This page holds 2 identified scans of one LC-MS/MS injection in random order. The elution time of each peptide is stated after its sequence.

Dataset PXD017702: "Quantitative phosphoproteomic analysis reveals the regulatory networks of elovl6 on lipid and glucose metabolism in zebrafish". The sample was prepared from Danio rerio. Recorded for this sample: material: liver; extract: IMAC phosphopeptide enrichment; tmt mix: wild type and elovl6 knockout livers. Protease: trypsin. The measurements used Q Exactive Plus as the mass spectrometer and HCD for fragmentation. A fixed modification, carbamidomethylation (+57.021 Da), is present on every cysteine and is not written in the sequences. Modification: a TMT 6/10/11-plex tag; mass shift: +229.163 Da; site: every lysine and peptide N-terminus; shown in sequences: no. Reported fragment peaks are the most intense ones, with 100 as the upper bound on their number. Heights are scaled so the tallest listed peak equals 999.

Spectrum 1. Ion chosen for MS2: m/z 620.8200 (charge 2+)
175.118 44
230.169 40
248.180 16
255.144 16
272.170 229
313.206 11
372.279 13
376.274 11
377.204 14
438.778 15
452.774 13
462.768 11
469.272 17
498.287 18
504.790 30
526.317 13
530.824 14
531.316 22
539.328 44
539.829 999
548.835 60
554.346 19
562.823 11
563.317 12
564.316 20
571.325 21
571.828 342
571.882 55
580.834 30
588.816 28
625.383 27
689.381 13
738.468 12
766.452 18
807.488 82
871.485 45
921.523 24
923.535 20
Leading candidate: M(+15.99)LQAIS(+79.97)PR
Chance of being right: 99%
Also possible: -
Assigned peaks:
y1 175.118
whole tag 230.169
y2-NH3 255.144
y2 272.170
b1 377.204
b3-CH4SO 554.346
p-H3PO4 2+ 571.828
p-CH4SO 2+ 588.816
b4-CH4SO 625.383
b4 689.381
b5-CH4SO 738.468
y7-H3PO4 766.452
b6-H3PO4 871.485
tR = 25.8 min

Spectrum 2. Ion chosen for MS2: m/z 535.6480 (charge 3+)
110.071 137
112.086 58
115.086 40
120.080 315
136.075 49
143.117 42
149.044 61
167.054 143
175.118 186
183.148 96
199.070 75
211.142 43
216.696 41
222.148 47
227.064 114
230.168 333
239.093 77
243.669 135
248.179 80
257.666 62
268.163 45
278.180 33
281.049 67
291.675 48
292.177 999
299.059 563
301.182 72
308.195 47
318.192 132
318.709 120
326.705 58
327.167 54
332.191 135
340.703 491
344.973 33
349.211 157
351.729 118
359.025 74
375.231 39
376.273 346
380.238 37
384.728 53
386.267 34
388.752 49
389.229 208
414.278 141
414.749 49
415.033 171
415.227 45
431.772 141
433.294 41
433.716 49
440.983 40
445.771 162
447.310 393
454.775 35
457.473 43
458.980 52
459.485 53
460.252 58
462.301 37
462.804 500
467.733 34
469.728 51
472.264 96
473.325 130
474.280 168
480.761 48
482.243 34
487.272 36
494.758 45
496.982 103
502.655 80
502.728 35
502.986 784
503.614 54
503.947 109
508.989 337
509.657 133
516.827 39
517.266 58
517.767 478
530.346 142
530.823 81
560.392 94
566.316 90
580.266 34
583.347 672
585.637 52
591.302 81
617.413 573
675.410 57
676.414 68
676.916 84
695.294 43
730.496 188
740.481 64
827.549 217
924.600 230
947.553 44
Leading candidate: RGAS(+79.97)PPLGLAK
Chance of being right: 99%
Also possible: -
Assigned peaks:
imm. R-NH3 112.086
internal PL-CO 183.148
internal PL 211.142
b2 2+ 222.148
whole tag 230.168
b3 2+ 257.666
internal PLG 268.163
b4-H3PO4 2+ 292.177
internal PPL 308.195
b5-H3PO4 2+ 340.703
y1 376.273
b1 386.267
b6-H3PO4 2+ 389.229
y6 2+ 414.278
b7-H3PO4 2+ 445.771
y2 447.310
y7 2+ 462.804
b8-H3PO4 2+ 474.280
b7 2+ 494.758
p-H3PO4 3+ 502.986
b9-H3PO4 2+ 530.823
y3 560.392
b4-H3PO4 583.347
y4 617.413
y5 730.496
y6 827.549
y7 924.600
b8-H3PO4 947.553
tR = 30.8 min